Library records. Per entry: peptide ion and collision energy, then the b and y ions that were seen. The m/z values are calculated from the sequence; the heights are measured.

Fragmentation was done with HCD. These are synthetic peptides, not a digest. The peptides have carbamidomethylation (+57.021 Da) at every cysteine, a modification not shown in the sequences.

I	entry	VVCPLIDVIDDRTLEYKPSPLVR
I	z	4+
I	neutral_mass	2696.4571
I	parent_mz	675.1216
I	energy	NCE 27
| m/z | relative abundance | ion |
| ----- | ----- | ----- |
| 175.119 | 2 | y1 |
| 199.144 | 16 | b2 |
| 334.708 | 4 | y6^2+ |
| 359.175 | 16 | b3 |
| 398.756 | 3 | y7^2+ |
| 480.287 | 4 | y8^2+ |
| 525.295 | 4 | y13^3+ |
| 634.355 | 8 | y16^3+ |
| 668.409 | 17 | y6 |
| 672.697 | 8 | y17^3+ |
| 710.392 | 5 | y18^3+ |
| 729.925 | 4 | y12^2+ |
| 748.086 | 3 | y19^3+ |
| 780.437 | 100 | y20^3+ |
| 787.438 | 5 | y13^2+ |
| 833.781 | 71 | y21^3+ |
| 844.952 | 4 | y14^2+ |
| 866.804 | 5 | y22^3+ |
| 1008.542 | 9 | y17^2+ |
| 1065.084 | 6 | y18^2+ |
//

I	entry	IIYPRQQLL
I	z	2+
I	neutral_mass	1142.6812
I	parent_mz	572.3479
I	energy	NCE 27
| m/z | relative abundance | ion |
| ----- | ----- | ----- |
| 132.102 | 3 | y1 |
| 227.175 | 58 | b2 |
| 245.186 | 5 | y2 |
| 373.245 | 1 | y3 |
| 377.732 | 4 | y6^2+ |
| 390.239 | 9 | b3 |
| 450.259 | 10 | b7^2+ |
| 459.264 | 33 | y7^2+ |
| 506.801 | 5 | b8^2+ |
| 515.806 | 2 | y8^2+ |
| 643.393 | 1 | b5 |
| 657.404 | 3 | y5 |
| 754.457 | 79 | y6 |
| 771.451 | 2 | b6 |
| 899.510 | 15 | b7 |
| 917.520 | 100 | y7 |
| 1012.594 | 4 | b8 |
| 1030.604 | 8 | y8 |
//

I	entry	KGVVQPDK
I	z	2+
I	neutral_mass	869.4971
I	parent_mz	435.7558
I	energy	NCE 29
| m/z | relative abundance | ion |
| ----- | ----- | ----- |
| 147.113 | 100 | y1 |
| 186.124 | 4 | b2 |
| 244.129 | 4 | y4^2+ |
| 262.140 | 10 | y2 |
| 285.192 | 8 | b3 |
| 359.193 | 87 | y3 |
| 371.708 | 27 | y7^2+ |
| 384.261 | 9 | b4 |
| 487.251 | 4 | y4 |
| 512.319 | 19 | b5 |
| 586.320 | 22 | y5 |
| 685.388 | 17 | y6 |
| 724.399 | 18 | b7 |
| 742.409 | 90 | y7 |
//

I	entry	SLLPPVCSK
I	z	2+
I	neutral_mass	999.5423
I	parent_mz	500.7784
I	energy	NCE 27
| m/z | relative abundance | ion |
| ----- | ----- | ----- |
| 147.113 | 1 | y1 |
| 201.123 | 48 | b2 |
| 295.652 | 2 | y5^2+ |
| 314.207 | 11 | b3 |
| 344.178 | 55 | y6^2+ |
| 394.175 | 1 | y3 |
| 400.720 | 9 | y7^2+ |
| 411.260 | 1 | b4 |
| 493.244 | 1 | y4 |
| 590.297 | 16 | y5 |
| 687.349 | 100 | y6 |
| 800.433 | 11 | y7 |
//